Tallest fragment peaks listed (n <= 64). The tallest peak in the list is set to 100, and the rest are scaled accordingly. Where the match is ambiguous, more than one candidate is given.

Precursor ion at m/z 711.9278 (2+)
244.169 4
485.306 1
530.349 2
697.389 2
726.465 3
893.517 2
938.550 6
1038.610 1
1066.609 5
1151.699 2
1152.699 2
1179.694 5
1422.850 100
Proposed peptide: ILFRPVPDQLPK
Match probability: 90%
Modifications: none
Molecular formula: C68H111N17O16
Calculated monoisotopic mass: 1421.8395 Da
Error: +1.1 ppm
Intensity explained: 100%
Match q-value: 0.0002
Ions assigned:
  244.169 y(2)
  485.306 y(4)
  530.349 b(4)
  697.389 y(6)
  726.465 b(6)
  893.517 y(8)
  938.550 b(8)
  1038.610 a(9)
  1066.609 b(9)
  1151.699 a(10)
  1152.699 a(10) M+1
  1179.694 b(10)
  1422.850 p

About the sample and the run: Protease used: trypsin. The instrument was timsTOF Pro.